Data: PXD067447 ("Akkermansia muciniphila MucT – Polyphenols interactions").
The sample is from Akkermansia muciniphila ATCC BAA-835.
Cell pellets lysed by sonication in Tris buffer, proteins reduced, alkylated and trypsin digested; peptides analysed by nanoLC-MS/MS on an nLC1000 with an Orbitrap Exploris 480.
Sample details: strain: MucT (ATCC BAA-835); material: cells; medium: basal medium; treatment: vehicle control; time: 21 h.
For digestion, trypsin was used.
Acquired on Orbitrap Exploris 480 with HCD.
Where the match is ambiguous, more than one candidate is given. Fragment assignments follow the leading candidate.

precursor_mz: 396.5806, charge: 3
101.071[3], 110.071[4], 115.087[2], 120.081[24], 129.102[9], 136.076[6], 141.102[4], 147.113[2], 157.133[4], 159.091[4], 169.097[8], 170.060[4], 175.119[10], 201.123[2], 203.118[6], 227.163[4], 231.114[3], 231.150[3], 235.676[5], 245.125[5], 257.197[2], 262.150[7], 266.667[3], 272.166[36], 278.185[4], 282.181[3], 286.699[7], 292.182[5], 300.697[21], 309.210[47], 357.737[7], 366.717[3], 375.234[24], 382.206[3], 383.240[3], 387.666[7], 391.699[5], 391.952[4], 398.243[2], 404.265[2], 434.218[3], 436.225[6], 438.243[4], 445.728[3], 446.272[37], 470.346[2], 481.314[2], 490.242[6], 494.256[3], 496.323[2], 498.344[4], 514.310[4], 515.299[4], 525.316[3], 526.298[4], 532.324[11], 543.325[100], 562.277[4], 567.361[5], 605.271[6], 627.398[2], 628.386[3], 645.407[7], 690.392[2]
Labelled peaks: immonium Q 101.071, immonium F 120.081, b2^2 129.102, int(PA-CO) 141.102, int(PA) 169.097, y1 175.119, int(IS) 201.123, y2-NH3 245.125, b2 257.197, y2 262.150, y5^2 272.166, int(PAI) 282.181, y3 375.234, b7-H2O^2 398.243, y4 446.272, a4 470.346, b4-NH3 481.314, b4 498.344, y5-H2O 525.316, y5-NH3 526.298, y5 543.325, b5-H2O 627.398, b5-NH3 628.386, b5 645.407, y6 690.392
Peptide call: KKQLFPAISR
Match confidence: confident, 99%
Molecular formula: C55H94N16O13
Monoisotopic mass: 1186.7186 Da
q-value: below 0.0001
From protein: inorganic diphosphatase (Amuc_1225, B2URG5)
Position in protein: 549-558
Organism: Akkermansia muciniphila
Observed mass: 1186.720 Da
Order taken from the database: Q3-L4